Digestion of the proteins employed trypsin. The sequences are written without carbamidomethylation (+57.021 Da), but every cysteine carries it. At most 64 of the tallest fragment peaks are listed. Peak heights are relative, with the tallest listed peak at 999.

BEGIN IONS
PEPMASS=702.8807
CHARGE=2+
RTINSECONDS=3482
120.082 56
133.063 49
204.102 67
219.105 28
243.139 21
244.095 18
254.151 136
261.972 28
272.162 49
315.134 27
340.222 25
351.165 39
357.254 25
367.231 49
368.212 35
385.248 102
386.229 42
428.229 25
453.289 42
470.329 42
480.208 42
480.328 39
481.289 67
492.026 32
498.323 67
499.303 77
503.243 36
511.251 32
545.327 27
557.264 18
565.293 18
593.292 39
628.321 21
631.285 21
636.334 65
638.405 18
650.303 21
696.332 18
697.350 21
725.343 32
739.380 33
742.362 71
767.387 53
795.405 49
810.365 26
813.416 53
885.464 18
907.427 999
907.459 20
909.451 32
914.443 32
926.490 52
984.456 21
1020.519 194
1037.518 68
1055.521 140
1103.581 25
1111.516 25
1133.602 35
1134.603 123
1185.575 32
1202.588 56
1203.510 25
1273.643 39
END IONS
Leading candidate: GTILLPNMSSMLK (prob. 0.70) / GTILIPNMSSMLK (prob. 0.20)
Mass alone cannot separate the I and L versions.
Labelled peaks for the leading candidate:
b3-H2O 254.151
b3 272.162
b4-H2O 367.231
b4 385.248
a5 470.329
b5 498.323
y5 565.293
y6 696.332
y7 810.365
y8 907.427
y9 1020.519
y10 1133.602